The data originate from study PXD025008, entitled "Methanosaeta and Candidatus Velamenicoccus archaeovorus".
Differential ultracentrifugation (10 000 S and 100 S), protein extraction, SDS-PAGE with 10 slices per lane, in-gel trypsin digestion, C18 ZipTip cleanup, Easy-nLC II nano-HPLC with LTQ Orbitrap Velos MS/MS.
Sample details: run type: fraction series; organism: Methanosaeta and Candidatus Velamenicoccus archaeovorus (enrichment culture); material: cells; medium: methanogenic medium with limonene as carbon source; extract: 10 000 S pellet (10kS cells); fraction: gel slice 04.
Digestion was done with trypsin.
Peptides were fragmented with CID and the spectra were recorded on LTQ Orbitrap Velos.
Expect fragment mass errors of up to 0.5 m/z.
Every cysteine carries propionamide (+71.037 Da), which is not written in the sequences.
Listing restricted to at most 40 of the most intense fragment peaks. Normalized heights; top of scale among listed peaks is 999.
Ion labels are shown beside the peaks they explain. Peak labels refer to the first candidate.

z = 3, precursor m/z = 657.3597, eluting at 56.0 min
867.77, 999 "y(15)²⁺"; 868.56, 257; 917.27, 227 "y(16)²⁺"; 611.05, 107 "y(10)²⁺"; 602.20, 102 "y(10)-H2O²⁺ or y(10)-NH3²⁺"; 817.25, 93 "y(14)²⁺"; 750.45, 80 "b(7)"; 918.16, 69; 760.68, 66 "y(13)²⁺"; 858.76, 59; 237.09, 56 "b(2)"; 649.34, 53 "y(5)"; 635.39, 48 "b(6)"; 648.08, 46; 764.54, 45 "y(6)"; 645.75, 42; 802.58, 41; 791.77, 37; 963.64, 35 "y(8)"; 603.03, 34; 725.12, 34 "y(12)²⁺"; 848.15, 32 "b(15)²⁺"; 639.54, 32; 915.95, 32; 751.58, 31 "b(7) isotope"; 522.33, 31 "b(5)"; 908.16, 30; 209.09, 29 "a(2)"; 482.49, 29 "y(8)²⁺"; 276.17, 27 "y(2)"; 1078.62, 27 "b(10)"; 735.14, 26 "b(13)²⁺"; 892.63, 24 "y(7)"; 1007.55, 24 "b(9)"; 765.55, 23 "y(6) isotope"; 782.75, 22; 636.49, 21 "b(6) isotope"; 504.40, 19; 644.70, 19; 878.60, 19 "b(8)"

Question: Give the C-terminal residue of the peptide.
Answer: K, that is, lysine.

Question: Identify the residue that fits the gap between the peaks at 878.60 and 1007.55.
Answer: Difference 128.95, in line with glutamate (E) (residue mass 129.04).

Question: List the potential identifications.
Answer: HVTLALDQEAKDFLIEK
Chance of being right: 0.99
Other possibilities: none

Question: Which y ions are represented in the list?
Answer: y2, y5, y6, y7, y8, y10, y12, y13, y14, y15 and y16.

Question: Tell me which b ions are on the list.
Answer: b2, b5, b6, b7, b8, b9, b10, b13 and b15.

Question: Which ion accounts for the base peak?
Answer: The m/z 867.77 peak is y(15)²⁺, meaning the last 15 residues (TLALDQEAKDFLIEK), charge 2+.